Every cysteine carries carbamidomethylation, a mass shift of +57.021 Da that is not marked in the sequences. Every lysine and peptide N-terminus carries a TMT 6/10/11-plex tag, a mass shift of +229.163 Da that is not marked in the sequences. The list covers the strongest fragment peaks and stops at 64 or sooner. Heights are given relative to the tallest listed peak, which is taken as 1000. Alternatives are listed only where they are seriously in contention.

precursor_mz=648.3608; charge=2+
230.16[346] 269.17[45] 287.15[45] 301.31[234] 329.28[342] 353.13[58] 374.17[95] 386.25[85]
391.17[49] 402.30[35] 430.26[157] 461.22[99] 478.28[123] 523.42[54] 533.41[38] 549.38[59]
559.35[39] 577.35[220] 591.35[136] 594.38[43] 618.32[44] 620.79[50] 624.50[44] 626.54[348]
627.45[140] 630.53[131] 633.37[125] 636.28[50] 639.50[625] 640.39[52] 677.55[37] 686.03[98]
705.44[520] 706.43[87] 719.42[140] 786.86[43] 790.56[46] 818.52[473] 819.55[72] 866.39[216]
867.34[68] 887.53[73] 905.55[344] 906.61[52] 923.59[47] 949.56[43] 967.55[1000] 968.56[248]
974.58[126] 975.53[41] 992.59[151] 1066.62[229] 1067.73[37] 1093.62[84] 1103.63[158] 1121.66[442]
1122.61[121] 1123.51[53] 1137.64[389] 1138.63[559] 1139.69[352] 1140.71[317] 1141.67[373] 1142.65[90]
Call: VTFQLSSER
How sure: 0.99
PTMs: only the fixed ones | Chemical formula: C54[13C]4H95N14[15N]O18 | Calculated monoisotopic mass: 1294.7084 Da | Explained intensity: 60% | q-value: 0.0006 | Source protein: Myosin, heavy polypeptide 13, skeletal muscle (Myh13, B1AR69) | Measured neutral mass: 1294.707 Da
Identified fragments:
301.31,a1+
329.28,b1+
374.17,y3-NH3+
391.17,y3+
402.30,a2+
430.26,b2+
461.22,y4-NH3+
478.28,y4+
549.38,a3+
559.35,b3-H2O+
577.35,b3+
591.35,y5+
639.50,p-H2O++
705.44,b4+
706.43,b4+ M+1
719.42,y6+
790.56,a5+
818.52,b5+
819.55,b5+ M+1
866.39,y7+
867.34,y7+ M+1
887.53,b6-H2O+
905.55,b6+
906.61,b6+ M+1
949.56,y8-H2O+
967.55,y8+
968.56,y8+ M+1
974.58,b7-H2O+
992.59,b7+
1093.62,a8+
1103.63,b8-H2O+
1121.66,b8+
1122.61,b8+ M+1

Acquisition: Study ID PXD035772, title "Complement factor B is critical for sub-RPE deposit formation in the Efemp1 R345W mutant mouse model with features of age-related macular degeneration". The specimen is from Mus musculus. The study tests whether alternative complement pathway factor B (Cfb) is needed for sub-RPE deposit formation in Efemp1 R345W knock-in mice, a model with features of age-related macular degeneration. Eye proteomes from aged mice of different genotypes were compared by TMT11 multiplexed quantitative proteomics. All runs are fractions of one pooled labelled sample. Peptides were produced with trypsin as the protease. Acquisition: CID on Orbitrap Fusion Lumos. Fragment m/z values are accurate only to about 0.5.